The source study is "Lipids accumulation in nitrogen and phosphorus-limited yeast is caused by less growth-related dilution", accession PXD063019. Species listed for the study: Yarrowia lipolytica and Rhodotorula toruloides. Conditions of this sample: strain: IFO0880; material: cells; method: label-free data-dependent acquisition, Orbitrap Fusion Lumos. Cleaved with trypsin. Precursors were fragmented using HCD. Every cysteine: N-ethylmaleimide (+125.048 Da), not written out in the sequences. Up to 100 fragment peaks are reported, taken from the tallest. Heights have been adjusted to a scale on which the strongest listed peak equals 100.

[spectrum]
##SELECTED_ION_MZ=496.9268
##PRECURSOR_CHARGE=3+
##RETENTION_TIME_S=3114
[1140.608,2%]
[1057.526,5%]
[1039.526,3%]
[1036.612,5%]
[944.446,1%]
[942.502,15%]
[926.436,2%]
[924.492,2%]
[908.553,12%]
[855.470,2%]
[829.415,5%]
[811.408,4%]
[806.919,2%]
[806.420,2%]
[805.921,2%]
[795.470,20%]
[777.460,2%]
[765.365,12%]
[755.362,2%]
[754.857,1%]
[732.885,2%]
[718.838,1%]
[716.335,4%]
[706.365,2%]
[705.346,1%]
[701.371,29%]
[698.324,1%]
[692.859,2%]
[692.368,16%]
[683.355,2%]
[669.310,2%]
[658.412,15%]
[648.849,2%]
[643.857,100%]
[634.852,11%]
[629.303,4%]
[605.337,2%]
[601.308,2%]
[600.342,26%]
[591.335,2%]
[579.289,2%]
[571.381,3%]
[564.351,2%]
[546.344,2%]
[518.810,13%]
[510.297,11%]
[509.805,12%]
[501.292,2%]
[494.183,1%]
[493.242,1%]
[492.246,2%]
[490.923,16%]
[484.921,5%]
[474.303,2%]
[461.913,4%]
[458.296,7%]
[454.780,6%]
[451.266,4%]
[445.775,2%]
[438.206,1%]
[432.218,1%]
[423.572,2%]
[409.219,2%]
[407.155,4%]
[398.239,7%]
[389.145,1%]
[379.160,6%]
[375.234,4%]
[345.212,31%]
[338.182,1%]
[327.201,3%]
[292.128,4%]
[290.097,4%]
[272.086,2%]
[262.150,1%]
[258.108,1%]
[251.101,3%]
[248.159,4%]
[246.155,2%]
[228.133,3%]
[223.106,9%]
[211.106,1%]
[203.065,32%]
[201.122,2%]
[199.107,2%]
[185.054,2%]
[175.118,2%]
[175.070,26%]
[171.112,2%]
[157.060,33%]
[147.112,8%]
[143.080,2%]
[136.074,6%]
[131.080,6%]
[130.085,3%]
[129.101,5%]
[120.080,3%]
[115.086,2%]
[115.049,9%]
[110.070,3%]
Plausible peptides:
- SDSYQLHSILPTK - 99%
Modifications: none
Chemical formula: C66H105N17O22
Calculated monoisotopic mass: 1487.7620 Da
Precursor error: -2.3 ppm
Matched intensity: 72%
Bonds covered: 12 of 12
Peak assignments: 147.112 [y1] | 248.159 [y2] | 345.212 [y3] | 458.296 [y4] | 571.381 [y5] | 658.412 [y6] | 795.470 [y7] | 398.239 [y7++] | 908.553 [y8] | 454.780 [y8++] | 1036.612 [y9] | 518.810 [y9++] | 600.342 [y10++] | 643.857 [y11++] | 701.371 [y12++] | 203.065 [b2] | 290.097 [b3] | 129.101 [y1-H2O] | 130.085 [y1-NH3] | 327.201 [y3-H2O] | 777.460 [y7-H2O] | 445.775 [y8-H2O++] | 509.805 [y9-H2O++] | 510.297 [y9-NH3++] | 591.335 [y10-H2O++] | 634.852 [y11-H2O++] | 692.368 [y12-H2O++] | 692.859 [y12-NH3++] | 185.054 [b2-H2O] | 272.086 [b3-H2O] | 175.070 [a2] | 490.923 [parent-H2O+++] | 171.112 [int PT-CO] | 199.107 [int PT] | 201.122 [int SI] | 223.106 [int SY-CO] | 251.101 [int SY] | 292.128 [int YQ] | 338.182 [int LHS] | 379.160 [int SYQ] | 451.266 [int LHSI] | 492.246 [int SYQL] | 494.183 [int DSYQ] | 110.070 [imm. H] | 136.074 [imm. Y]